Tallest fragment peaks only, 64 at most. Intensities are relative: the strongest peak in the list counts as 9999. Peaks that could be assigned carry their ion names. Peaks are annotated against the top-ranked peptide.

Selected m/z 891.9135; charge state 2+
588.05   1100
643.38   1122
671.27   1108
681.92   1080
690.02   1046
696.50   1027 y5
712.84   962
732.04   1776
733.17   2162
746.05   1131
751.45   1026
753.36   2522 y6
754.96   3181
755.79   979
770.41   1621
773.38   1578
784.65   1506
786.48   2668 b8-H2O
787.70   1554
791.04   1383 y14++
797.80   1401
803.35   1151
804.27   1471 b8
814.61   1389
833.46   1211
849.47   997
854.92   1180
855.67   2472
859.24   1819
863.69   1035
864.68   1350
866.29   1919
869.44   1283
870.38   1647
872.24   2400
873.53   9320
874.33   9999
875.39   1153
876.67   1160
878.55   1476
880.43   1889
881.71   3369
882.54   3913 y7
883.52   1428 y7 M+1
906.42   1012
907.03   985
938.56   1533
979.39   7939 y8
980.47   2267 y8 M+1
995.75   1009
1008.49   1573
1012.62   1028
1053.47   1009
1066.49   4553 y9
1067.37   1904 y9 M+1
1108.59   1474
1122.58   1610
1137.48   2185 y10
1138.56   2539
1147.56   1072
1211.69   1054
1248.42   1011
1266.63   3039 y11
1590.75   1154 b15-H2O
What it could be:
* AMSNIEASPEGFNM(ox)LR: confident, 99%
Molecular formula: C74H119N21O26S2; Mass error: +2.7 ppm; Matched intensity: 30%; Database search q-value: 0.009; Measured neutral mass: 1781.812 Da

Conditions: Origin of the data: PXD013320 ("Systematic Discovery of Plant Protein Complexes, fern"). Derived from Ceratopteris richardii. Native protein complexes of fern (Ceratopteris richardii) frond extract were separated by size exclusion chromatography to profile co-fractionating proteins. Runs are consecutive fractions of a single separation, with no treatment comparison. Conditions of this sample: run type: fraction series; material: frond extract; extract: native extract, size exclusion chromatography. The peptides come from proteins digested with trypsin. The measurements were made on Orbitrap Fusion. Fragment m/z values are accurate only to about 0.5.